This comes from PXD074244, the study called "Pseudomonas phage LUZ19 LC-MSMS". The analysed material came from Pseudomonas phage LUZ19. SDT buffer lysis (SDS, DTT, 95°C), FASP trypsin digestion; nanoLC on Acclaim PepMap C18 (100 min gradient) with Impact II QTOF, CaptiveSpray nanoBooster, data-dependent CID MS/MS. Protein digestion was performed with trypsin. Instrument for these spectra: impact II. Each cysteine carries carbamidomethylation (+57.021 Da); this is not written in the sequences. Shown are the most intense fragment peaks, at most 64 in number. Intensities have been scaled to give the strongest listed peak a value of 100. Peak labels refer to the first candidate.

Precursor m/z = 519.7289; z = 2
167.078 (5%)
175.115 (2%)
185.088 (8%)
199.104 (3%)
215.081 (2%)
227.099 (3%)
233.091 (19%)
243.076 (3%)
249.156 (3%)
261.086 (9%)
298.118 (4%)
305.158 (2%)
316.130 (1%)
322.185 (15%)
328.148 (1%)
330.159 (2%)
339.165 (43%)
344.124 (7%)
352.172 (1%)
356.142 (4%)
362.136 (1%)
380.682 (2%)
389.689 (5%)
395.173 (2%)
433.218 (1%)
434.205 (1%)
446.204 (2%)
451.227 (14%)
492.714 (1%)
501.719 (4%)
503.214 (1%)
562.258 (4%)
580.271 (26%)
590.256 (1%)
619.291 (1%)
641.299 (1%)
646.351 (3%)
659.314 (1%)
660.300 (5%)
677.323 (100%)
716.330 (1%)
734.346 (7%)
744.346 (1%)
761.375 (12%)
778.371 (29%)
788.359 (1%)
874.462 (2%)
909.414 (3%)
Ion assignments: y2 +FR 322.185, y3 +E 451.227, y4 +E 580.271, y5 +P 677.323, y5++ 339.165, y6 +T 778.371, y6++ 389.689, y7 +M 909.414, b2 +EM 261.086, b3 +T 362.136, y2-NH3 305.158, y3-H2O 433.218, y3-NH3 434.205, y4-H2O 562.258, y5-H2O 659.314, y5-NH3 660.300, y5-H2O++ 330.159, y6-H2O++ 380.682, y7-H2O++ 446.204, b2-H2O 243.076, b3-H2O 344.124, a2 233.091, internal-TPE 328.148, internal-PEE 356.142, internal-PEEF 503.214
Top candidate: EMTPEEFR - 99%
Molecular formula: C44H67N11O16S
Calculated mass: 1037.4488 Da
Precursor mass error: -5.3 ppm
Matched intensity: 81%
Source protein: Internal virion protein (gp36, A9J7C3)
Location: 126-133
Species: Pseudomonas phage